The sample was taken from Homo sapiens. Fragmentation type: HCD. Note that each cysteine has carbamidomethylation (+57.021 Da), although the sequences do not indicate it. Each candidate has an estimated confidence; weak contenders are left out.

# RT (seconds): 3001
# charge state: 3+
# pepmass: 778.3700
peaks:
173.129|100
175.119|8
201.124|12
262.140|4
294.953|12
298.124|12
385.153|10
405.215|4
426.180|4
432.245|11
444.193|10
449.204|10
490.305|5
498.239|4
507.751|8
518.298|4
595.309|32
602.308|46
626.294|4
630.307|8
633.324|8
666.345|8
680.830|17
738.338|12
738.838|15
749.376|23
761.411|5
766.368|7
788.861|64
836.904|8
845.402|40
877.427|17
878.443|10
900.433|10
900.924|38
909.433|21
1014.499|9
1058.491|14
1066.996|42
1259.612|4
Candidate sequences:
- (+42.01)-VCTLQITDTTGSHQFPAMQR	0.99
Precursor mass error: -2.5 ppm
Explained intensity: 54%
Bond coverage: 11 of 19
Taxon: Homo sapiens
Neutral mass: 2332.088 Da
Fragment matches:
m/z 175.119: y1
m/z 385.153: b3-H2O
m/z 498.239: b4-H2O
m/z 507.751: y8^2+
m/z 602.308: y5
m/z 626.294: b5-H2O
m/z 630.307: y11^2+
m/z 680.830: y12^2+
m/z 738.338: y13^2+
m/z 738.838: y13^2+ M+1
m/z 749.376: y6
m/z 788.861: y14^2+
m/z 836.904: y15-NH3^2+
m/z 845.402: y15^2+
m/z 877.427: y7
m/z 900.433: y16-H2O^2+
m/z 900.924: y16-NH3^2+
m/z 909.433: y16^2+
m/z 1014.499: y8
m/z 1259.612: y11